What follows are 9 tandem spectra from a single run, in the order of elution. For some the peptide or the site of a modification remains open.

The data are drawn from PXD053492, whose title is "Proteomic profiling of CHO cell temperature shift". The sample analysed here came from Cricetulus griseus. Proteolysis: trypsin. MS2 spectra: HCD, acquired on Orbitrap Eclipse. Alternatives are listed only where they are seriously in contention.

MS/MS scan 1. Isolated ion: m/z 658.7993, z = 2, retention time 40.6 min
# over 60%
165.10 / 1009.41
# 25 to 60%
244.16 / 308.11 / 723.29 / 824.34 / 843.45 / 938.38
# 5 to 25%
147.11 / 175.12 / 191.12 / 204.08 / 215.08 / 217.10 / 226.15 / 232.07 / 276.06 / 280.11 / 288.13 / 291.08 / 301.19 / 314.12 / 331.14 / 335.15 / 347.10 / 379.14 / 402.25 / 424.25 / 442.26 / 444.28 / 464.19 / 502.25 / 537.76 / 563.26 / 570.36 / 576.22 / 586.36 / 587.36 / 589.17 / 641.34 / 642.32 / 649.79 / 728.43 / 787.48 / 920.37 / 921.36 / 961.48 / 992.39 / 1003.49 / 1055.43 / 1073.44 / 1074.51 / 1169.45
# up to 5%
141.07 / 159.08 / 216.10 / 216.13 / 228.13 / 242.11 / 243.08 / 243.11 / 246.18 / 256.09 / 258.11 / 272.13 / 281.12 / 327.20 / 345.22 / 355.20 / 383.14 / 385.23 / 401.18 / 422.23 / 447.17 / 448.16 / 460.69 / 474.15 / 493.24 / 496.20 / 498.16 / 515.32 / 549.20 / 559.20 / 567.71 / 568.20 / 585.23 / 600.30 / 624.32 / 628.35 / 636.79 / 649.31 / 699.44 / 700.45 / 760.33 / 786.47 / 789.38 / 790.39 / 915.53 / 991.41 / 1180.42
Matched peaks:
- y1 +K, 147.11
- y2 +P, 244.16
- y3 +T, 345.22
- y4 +P, 442.26
- y5 +K, 570.36
- y7 +AS, 728.43
- y8 +D, 843.45
- y8++, 422.23
- y9 +C[+57.0215], 1003.49
- y9++, 502.25
- y10 +A, 1074.51
- y10++, 537.76
- b2 +C[+39.9949]V, 243.08
- b3 +A, 314.12
- b4 +C[+57.0215], 474.15
- b5 +D, 589.17
- b10, 1073.44
- y2-H2O, 226.15
- y3-H2O, 327.20
- y4-H2O, 424.25
- y9-H2O++, 493.24
- b10-H2O, 1055.43
- a2, 215.08
- precursor-H2O++, 649.79
- VAC[+57.0215] internal, 331.14
- AC[+57.0215]D internal, 347.10
Possible sequences:
1. C[+39.9949]VAC[+57.0215]DASKPTPK - 75%
2. none of these - 25%

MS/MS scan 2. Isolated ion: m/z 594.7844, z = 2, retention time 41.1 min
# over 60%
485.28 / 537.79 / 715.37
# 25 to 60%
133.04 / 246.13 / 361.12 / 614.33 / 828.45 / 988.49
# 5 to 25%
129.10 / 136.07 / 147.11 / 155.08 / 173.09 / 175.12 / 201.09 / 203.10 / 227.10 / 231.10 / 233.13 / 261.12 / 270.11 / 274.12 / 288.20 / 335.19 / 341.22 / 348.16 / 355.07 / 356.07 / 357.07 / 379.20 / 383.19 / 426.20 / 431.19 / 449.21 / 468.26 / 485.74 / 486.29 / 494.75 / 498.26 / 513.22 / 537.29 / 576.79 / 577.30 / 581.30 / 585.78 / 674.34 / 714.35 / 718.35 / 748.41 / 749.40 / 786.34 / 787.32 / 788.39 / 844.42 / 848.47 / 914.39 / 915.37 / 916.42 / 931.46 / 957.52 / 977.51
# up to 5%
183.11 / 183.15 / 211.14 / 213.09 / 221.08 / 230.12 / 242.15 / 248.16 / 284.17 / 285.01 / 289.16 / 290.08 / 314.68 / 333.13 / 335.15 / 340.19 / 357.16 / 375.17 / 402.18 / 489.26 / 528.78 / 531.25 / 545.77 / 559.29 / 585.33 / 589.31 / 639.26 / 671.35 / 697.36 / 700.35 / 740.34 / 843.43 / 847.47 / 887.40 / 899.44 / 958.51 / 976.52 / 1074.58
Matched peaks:
- y1 +R, 175.12
- y2 +N, 289.16
- y4 +PV, 485.28
- y5 +E, 614.33
- y6 +T, 715.37
- y7 +L, 828.45
- y8 +C[+57.0215], 988.49
- y8++, 494.75
- b2 +AE, 201.09
- b3 +C[+57.0215], 361.12
- y4-NH3, 468.26
- y6-H2O, 697.36
- y8-H2O++, 485.74
- a2, 173.09
- a3, 333.13
- precursor-H2O++, 585.78
- C[+57.0215]LT internal, 375.17
- immonium C(cam), 133.04
Possible sequences:
1. AEC[+57.0215]LTEPVNR - 99%
Chemical formula: C48H81N15O18S | Share of listed intensity explained: 41% | Peptide ends: one end was not made by the enzyme | Order not shown by the fragments: A1-E2, P7-V8

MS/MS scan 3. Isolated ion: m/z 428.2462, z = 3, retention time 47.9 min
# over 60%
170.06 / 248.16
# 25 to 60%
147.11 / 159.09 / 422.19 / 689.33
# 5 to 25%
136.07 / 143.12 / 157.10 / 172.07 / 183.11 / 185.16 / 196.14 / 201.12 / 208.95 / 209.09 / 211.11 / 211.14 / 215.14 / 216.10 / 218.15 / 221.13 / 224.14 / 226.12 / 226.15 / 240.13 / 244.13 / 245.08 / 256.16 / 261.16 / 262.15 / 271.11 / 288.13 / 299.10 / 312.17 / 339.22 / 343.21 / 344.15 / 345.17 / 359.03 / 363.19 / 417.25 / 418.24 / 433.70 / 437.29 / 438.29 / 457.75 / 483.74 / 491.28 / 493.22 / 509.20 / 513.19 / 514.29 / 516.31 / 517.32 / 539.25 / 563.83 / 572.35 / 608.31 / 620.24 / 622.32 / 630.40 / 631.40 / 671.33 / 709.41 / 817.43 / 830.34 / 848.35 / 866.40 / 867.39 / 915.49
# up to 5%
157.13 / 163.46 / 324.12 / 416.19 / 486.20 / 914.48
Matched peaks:
- y4, 493.22
- y6 +PV, 689.33
- y6++, 345.17
- y7 +K, 817.43
- y8 +P, 914.48
- y8++, 457.75
- y9++ +L, 514.29
- b2 +GV, 157.10
- b3 +V, 256.16
- y5-NH3++, 288.13
- y6-H2O, 671.33
Possible sequences:
1. GVVLPKPVGTC[+57.0215]R - 90%
Chemical formula: C56H99N17O15S | Share of listed intensity explained: 14% | Peptide ends: one end was not made by the enzyme | Order not shown by the fragments: G1-V2, P7-V8, G9-R12

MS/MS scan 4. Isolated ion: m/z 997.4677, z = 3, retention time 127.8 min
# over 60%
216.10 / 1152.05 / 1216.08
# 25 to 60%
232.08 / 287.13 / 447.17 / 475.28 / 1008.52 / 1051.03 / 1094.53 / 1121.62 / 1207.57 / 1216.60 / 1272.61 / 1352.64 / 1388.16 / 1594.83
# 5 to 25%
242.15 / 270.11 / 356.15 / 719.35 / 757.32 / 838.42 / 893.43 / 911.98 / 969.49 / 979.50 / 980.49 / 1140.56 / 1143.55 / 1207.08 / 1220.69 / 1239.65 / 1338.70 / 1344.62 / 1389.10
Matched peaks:
- y8, 980.49
- y10 +MK, 1239.65
- y11 +V, 1338.70
- y15++, 911.98
- y16++ +D, 969.49
- y17++ +Y, 1051.03
- y18++ +S, 1094.53
- y19++ +D, 1152.05
- y20++ +Q, 1216.08
- y21++ +I, 1272.61
- y22++ +C[+57.0215], 1352.64
- y23++ +A, 1388.16
- b2 +SQ, 216.10
- b3 +A, 287.13
- b4 +C[+57.0215], 447.17
- y19-NH3++, 1143.55
- y20-H2O++, 1207.08
- y20-NH3++, 1207.57
- b3-NH3, 270.11
- AC[+57.0215] internal, 232.08
- IQ internal, 242.15
Possible sequences:
1. SQAC[+57.0215]IQDSYDNLQEVMKFEIDQ[+0.9840]LSK - 40%
2. none of these - 60%

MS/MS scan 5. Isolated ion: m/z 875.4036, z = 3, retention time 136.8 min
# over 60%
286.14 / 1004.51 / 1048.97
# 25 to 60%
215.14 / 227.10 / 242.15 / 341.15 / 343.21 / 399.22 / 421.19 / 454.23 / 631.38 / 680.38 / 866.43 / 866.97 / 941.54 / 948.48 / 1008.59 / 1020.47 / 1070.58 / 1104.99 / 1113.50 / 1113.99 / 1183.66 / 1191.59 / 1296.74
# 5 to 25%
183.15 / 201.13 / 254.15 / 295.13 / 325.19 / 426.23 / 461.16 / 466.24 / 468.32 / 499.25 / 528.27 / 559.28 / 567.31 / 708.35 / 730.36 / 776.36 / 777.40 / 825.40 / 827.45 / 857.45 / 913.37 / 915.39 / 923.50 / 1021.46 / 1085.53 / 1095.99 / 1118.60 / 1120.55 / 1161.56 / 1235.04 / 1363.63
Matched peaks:
- y4, 461.16
- y8, 913.37
- y16++, 915.39
- y18++ +PL, 1020.47
- y19++ +G, 1048.97
- y20++ +E, 1113.50
- b3 +GVE, 286.14
- b4 +I, 399.22
- b5 +E, 528.27
- y20-NH3++, 1104.99
- b8-H2O, 777.40
- y20++ isotope, 1113.99
Possible sequences:
1. GVEIEGPLSAETNWDIAHMISGFE and a sodium ion in place of a proton (+21.982 Da), position not fixed by the fragments - 40%
2. none of these - 60%

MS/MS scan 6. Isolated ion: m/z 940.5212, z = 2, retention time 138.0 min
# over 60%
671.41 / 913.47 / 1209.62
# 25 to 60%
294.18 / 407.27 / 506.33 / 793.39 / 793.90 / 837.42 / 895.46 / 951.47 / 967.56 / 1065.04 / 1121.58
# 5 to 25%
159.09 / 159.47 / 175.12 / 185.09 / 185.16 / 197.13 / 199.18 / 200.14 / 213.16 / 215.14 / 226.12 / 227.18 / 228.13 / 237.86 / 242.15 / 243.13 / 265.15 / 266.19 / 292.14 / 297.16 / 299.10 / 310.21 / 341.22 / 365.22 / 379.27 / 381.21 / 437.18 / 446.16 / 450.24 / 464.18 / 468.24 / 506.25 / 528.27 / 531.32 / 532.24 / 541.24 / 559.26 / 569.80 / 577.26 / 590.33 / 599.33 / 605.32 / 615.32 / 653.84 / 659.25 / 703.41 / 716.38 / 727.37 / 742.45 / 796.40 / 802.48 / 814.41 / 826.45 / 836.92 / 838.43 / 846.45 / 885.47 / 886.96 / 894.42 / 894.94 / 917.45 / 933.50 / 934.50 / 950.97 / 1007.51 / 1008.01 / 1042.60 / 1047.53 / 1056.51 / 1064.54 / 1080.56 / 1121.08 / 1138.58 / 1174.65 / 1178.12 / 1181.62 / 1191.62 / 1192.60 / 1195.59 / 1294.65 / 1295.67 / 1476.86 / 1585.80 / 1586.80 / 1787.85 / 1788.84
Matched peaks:
- y2 +VF, 265.15
- y6, 671.41
- y7 +A, 742.45
- y9 +PQ, 967.56
- b2 +SP, 185.09
- b5 +PSV, 468.24
- b6 +F, 615.32
- b8 +AQ, 814.41
- b9 +V, 913.47
- b11 +PQ, 1138.58
- b12 +A, 1209.62
- b5-H2O, 450.24
- b8-H2O, 796.40
- b9-H2O, 895.46
- b11-NH3, 1121.58
- b12-H2O, 1191.62
- b12-NH3, 1192.60
- a9, 885.47
- a12, 1181.62
- PPV internal, 294.18
- PQA internal, 297.16
- PVL internal, 310.21
- APPV internal, 365.22
- PPSV internal, 381.21
- PPVL internal, 407.27
- PPVLV internal, 506.33
- PQAPPV internal, 590.33
Possible sequences:
1. SPPSVFAQVPQAPPVLVF - 90%
Chemical formula: C91H138N20O23 | Share of listed intensity explained: 42% | Peptide ends: one end was not made by the enzyme | Order not shown by the fragments: S1-P2, P3-V5, A7-Q8, P10-Q11, P13-L16, V17-F18

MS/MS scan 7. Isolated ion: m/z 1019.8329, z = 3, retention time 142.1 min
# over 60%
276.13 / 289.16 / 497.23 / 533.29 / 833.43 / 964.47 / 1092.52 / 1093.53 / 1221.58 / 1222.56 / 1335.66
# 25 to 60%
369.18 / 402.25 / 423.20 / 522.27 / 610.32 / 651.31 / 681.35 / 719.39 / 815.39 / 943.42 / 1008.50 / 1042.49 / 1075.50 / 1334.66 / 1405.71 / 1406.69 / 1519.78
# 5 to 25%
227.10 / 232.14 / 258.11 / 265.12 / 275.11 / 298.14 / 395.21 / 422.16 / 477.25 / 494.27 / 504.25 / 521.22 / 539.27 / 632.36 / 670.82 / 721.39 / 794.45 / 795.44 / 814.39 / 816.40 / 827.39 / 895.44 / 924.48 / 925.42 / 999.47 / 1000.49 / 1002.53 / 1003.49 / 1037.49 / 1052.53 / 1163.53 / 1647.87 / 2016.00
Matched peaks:
- y2 +GR, 232.14
- y3 +G, 289.16
- y4 +L, 402.25
- y5 +M, 533.29
- y6 +V, 632.36
- y7 +S, 719.39
- y8 +N, 833.43
- y9 +M, 964.47
- y10 +Q, 1092.52
- y11 +E, 1221.58
- y12 +L, 1334.66
- y13 +A, 1405.71
- y27+++, 1000.49
- b3 +GFA, 276.13
- b4 +F, 423.20
- b5 +V, 522.27
- b6 +E, 651.31
- b7 +Y, 814.39
- b8 +E, 943.42
- b9 +V, 1042.49
- y8-NH3, 816.40
- y10-NH3, 1075.50
- b8-H2O, 925.42
- a4, 395.21
- PE internal, 227.10
- EQ internal, 258.11
- PEA internal, 298.14
- PEAA internal, 369.18
- EYE internal, 422.16
- PEAAQ internal, 497.23
- VEYE internal, 521.22
- PEAAQL internal, 610.32
- b7 isotope, 815.39
- y10 isotope, 1093.53
- y12 isotope, 1335.66
Possible sequences:
1. GFAFVEYEVPEAAQLALEQMNSVMLGGR selected as M+1 - 80%
2. GFAFVEYEVPEAAQ[+0.9840]LALEQMNSVMLGGR - 5%

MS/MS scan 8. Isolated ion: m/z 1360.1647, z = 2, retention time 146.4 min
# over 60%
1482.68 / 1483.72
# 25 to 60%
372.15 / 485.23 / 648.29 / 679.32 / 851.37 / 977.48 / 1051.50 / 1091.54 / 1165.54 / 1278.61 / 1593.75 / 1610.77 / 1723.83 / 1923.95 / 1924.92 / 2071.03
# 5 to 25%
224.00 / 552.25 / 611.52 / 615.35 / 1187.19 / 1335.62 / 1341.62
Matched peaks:
- y6, 679.32
- y8 +GD, 851.37
- y10 +SL, 1051.50
- y11 +N, 1165.54
- y12 +I, 1278.61
- y15 +QGF, 1610.77
- y16 +L, 1723.83
- y18 +SL, 1923.95
- y19 +F, 2071.03
- b4, 372.15
- b5 +L, 485.23
- b6 +Y, 648.29
- y15-NH3, 1593.75
- b9-H2O, 977.48
- b10-NH3, 1091.54
Possible sequences:
1. NAADLYFSLLQGFINSLGDSTQESK selected as M+1 - 90%
Chemical formula: C120H184N30O42 | Share of listed intensity explained: 61% | Order not shown by the fragments: N1-D4, S8-L9, Q11-F13, S16-L17, G18-D19, S20-K25

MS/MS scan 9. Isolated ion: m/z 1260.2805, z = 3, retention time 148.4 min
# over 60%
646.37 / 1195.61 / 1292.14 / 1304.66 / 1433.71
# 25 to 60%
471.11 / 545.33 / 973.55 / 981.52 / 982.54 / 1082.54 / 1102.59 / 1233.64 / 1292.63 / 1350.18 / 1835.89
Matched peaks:
- y5, 545.33
- y6 +T, 646.37
- y9 +DLV, 973.55
- y10 +E, 1102.59
- y11 +M, 1233.64
- y12 +A, 1304.66
- y13 +E, 1433.71
- b11, 1195.61
Possible sequences:
1. DVPLNC[+57.0215]NGLVIPSNTSFLDTWEAMEDLVTEGLVK selected as M+2 - 75%
2. DVPLNC[+57.0215]NGLVIPSN[+0.9840]TSFLDTWEAMEDLVTEGLVK selected as M+1 - 15%
Deamidation and a 13C precursor both add about 1 Da.